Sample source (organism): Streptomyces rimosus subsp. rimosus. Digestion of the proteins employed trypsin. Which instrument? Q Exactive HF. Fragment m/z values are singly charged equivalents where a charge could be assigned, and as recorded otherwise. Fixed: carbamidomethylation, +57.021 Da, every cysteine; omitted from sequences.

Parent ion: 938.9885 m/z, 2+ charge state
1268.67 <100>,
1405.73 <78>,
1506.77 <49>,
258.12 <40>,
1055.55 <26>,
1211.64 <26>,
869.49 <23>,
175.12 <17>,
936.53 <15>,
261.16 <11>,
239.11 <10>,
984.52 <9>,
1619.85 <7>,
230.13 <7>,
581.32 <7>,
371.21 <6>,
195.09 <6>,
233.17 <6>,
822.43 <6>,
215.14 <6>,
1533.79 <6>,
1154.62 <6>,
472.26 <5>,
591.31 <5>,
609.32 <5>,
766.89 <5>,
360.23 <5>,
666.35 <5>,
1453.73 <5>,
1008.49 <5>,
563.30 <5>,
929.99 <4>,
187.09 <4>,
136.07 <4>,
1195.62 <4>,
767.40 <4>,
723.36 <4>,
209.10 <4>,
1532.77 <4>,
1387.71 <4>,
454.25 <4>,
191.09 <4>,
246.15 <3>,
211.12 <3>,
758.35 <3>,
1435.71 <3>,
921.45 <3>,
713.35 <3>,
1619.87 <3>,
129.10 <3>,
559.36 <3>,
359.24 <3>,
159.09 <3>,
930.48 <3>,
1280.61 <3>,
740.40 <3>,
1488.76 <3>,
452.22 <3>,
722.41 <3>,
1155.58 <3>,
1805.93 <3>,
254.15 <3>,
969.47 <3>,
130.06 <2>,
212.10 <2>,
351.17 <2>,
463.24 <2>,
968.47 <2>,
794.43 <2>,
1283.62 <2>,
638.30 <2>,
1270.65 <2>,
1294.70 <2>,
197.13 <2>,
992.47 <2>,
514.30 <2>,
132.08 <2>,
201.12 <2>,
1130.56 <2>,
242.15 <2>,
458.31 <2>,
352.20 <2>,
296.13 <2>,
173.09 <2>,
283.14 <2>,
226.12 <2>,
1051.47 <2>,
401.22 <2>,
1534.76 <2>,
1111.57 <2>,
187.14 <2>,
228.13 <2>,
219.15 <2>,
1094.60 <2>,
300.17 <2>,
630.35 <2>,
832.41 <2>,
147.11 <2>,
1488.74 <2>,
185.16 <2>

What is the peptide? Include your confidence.
  AWITHGGVADFYTVLAR 99%

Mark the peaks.
y12 1268.67 | y13 1405.73 | y14 1506.77 | b2 258.12 | y9 1055.55 | y11 1211.64 | y7 869.49 | y1 175.12 | TH internal 239.11 | y8 984.52 | y15 1619.85 | a2 230.13 | a5 581.32 | b3 371.21 | HG internal 195.09 | b8 822.43 | IT internal 215.14 | y10 1154.62 | b4 472.26 | b5-H2O 591.31 | b5 609.32 | b10 1008.49 | p-H2O²⁺ 929.99 | immonium Y 136.07 | b7 723.36 | y13-H2O 1387.71 | b4-H2O 454.25 | y2 246.15 | TH-CO internal 211.12 | y5 559.36 | y3 359.24 | immonium W 159.09 | p-NH3²⁺ 930.48 | y14-H2O 1488.76 | y16 1805.93 | IT-H2O internal 197.13 | TV internal 201.12 | y4 458.31 | ITH internal 352.20 | THG internal 296.13 | WIT internal 401.22 | IT-CO internal 187.14 | GVA internal 228.13 | WI internal 300.17

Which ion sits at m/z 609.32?
At m/z 609.32: b5, corresponding to the first 5 residues (AWITH), charge 1+.

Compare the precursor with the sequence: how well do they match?
m/z (calc) = 938.9889; error = -0.4 ppm.

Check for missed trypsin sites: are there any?
Missed cleavages: none.